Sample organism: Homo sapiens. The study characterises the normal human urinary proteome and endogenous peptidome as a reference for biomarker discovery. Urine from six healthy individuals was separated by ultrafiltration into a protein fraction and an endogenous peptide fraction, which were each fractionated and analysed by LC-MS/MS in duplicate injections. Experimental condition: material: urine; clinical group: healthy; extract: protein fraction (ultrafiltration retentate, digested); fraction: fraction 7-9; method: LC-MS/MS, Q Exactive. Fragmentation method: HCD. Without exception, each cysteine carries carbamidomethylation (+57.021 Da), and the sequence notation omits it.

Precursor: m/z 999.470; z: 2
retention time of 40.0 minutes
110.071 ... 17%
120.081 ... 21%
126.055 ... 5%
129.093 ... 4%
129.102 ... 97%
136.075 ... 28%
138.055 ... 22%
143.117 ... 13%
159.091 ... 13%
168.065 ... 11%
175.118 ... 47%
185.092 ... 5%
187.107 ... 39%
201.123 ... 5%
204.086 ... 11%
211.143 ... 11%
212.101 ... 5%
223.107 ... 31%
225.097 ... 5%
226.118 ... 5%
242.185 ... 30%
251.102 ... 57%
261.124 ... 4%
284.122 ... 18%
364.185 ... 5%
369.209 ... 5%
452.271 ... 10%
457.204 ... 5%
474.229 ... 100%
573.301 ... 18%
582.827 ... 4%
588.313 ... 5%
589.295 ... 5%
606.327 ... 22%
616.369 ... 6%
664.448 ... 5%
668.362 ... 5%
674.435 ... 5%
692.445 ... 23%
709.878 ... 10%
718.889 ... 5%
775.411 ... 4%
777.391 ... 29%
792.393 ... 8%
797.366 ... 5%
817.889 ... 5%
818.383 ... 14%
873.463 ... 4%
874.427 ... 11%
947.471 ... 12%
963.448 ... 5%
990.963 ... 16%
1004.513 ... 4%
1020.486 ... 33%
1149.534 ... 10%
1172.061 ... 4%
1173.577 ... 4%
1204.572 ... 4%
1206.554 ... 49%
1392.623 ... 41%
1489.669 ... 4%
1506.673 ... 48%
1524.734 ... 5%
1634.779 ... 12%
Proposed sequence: SYLKNWGEGWGFVPSDR
Reliability: 90%
Molecular formula: C93H128N24O26
Intensity explained: 62%
Order not shown by the fragments: S1-Y2, G9-W10, G11-F12, P14-D16
Explained peaks: imm. F = 120.081; imm. Y = 136.075; imm. W = 159.091; y1 = 175.118; internal PS = 185.092; a2 = 223.107; internal LK = 242.185; b2 = 251.102; b3 = 364.185; y4-NH3 = 457.204; y4 = 474.229; y5 = 573.301; b5-H2O = 588.313; b5-NH3 = 589.295; b5 = 606.327; y7 = 777.391; b6 = 792.393; y14++ = 817.889; y15++ = 874.427; p-NH3++ = 990.963; y9 = 1020.486; y10 = 1149.534; y11 = 1206.554; y12 = 1392.623; y13-NH3 = 1489.669; y13 = 1506.673; b13 = 1524.734; y14 = 1634.779